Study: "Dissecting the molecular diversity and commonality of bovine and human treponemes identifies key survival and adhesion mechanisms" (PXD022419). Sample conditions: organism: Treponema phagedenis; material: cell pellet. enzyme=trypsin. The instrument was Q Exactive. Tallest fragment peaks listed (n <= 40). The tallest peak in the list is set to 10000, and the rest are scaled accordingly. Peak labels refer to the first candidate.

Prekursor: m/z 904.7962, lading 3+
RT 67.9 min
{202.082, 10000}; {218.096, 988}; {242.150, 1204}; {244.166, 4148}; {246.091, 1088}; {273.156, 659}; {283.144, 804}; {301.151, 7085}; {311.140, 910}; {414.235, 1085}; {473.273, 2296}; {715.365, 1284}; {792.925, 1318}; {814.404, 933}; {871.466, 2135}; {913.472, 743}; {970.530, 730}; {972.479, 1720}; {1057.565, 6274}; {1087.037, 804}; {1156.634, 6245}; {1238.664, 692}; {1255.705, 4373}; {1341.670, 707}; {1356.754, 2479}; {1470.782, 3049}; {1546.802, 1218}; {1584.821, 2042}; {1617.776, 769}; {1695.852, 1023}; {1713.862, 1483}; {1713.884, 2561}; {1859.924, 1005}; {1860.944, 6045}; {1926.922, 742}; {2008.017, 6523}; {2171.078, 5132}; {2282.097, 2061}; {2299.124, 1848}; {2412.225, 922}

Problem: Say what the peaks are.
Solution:
202.082  b2
301.151  b3
2008.017  y18
1057.565  y10
1156.634  y11
1860.944  y17
2171.078  y19
1255.705  y12
244.166  y2
1470.782  y14
1713.884  y16
1356.754  y13
871.466  y8
2282.097  y20-NH3
1584.821  y15
2299.124  y20
792.925  y15 2+
715.365  y7
242.150  internal LQ
414.235  b4
1695.852  y16-H2O
2412.225  y21
311.140  internal YF
283.144  b3-H2O
970.530  y9
1238.664  y12-NH3
273.156  a3

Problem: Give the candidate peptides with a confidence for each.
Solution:
1) SNVLQYFFENNTVVSVRPSGTEPK | 0.99

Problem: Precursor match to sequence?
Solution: With a calculated m/z of 904.7924, the error comes to +4.2 ppm.

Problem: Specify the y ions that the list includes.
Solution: y2, y7, y8, y9, y10, y11, y12, y13, y14, y15, y16, y17, y18, y19, y20 and y21.

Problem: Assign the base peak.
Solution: Peak at m/z 202.082, assigned b2: the first 2 residues (SN), charge 1+.

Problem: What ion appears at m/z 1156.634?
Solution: The annotation at m/z 1156.634 is y11, which stands for the last 11 residues (VSVRPSGTEPK), charge 1+.